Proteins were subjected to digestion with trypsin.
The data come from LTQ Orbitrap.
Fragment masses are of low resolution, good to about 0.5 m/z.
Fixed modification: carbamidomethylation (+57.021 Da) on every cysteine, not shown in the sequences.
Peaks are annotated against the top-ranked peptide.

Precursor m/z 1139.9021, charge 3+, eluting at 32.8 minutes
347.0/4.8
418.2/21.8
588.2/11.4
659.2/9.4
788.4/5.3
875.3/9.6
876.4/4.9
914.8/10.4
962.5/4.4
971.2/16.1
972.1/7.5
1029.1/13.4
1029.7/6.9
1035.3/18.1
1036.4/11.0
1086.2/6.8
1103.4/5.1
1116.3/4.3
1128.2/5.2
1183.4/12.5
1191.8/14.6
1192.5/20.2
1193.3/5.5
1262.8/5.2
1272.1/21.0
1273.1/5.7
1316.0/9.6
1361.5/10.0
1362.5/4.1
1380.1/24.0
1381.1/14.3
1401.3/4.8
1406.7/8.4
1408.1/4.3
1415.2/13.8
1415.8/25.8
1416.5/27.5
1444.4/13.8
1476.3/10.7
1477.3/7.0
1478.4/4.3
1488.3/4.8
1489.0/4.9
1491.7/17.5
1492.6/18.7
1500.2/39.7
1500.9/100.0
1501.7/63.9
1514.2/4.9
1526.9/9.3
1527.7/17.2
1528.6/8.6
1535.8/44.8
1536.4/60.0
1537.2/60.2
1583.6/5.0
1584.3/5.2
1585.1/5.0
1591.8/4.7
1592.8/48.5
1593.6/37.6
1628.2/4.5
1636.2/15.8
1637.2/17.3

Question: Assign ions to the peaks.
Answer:
  347.0 y(3)
  418.2 y(4)
  588.2 y(6)
  659.2 y(7)
  788.4 y(8)
  875.3 y(9)
  876.4 y(9) 13C
  914.8 b(19)^2+
  962.5 b(20)-18^2+
  971.2 b(20)^2+
  1029.1 b(21)^2+
  1035.3 y(10)
  1036.4 y(10) 13C
  1086.2 b(22)^2+
  1116.3 y(11)-18
  1192.5 b(24)^2+
  1272.1 b(25)^2+
  1316.0 b(26)^2+
  1361.5 y(13)
  1362.5 y(13) 13C
  1380.1 b(27)^2+
  1406.7 b(28)-18^2+
  1415.8 b(28)^2+
  1444.4 b(29)^2+
  1491.7 b(30)-18^2+
  1500.9 b(30)^2+
  1527.7 b(31)-17^2+ or b(31)-18^2+
  1536.4 b(31)^2+
  1583.6 b(32)-18^2+
  1592.8 b(32)^2+
  1636.2 b(33)^2+

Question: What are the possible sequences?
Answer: IVGGDGVCTDKVAELAGDAIDNIVCSEAGLALSK, 99%

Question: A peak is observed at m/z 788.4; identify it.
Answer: mz=788.4; ion=y(8); description=the last 8 residues (EAGLALSK), charge 1+